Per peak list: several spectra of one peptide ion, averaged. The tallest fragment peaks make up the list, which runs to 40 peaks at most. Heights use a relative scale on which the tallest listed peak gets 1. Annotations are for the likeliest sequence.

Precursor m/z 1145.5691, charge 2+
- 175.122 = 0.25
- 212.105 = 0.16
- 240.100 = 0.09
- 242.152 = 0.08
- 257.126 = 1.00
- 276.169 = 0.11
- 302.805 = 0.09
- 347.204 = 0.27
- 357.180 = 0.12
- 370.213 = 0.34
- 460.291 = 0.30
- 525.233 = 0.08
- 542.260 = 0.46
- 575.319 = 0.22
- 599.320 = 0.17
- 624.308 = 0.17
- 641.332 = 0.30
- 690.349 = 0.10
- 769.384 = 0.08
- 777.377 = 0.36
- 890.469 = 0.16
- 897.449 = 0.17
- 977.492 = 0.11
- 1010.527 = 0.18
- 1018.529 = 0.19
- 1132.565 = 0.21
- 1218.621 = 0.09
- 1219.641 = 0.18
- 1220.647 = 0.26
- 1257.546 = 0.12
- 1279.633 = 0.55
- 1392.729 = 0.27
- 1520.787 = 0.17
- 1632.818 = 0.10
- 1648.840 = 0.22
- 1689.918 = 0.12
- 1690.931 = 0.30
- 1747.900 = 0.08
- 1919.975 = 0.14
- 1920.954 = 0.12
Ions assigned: {"175.122": "y1", "240.100": "b2-H2O", "242.152": "QL internal", "257.126": "QQ internal", "276.169": "y2", "347.204": "y3", "370.213": "QQI internal", "460.291": "y4", "525.233": "b5-H2O", "575.319": "y5", "624.308": "b6-H2O", "690.349": "y6", "777.377": "y7", "890.469": "y8", "1018.529": "y9", "1132.565": "y10", "1279.633": "y11", "1392.729": "y12", "1520.787": "y13", "1648.840": "y14", "1747.900": "y15", "1919.975": "y17", "1920.954": "y17 isotope"}
Top hit: (cm)-AQLGDVQQIFNQLSDDIATR
Reliability: 99%
Could also be: none close
Modifications: carboxymethylation on the N-terminus | Elemental formula: C97H156N28O36 | Calculated monoisotopic mass: 2289.1237 Da | Explained intensity: 65% | Cleavages seen: 16 of 19

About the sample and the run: The biological material was derived from Escherichia coli. The method of fragmentation was HCD.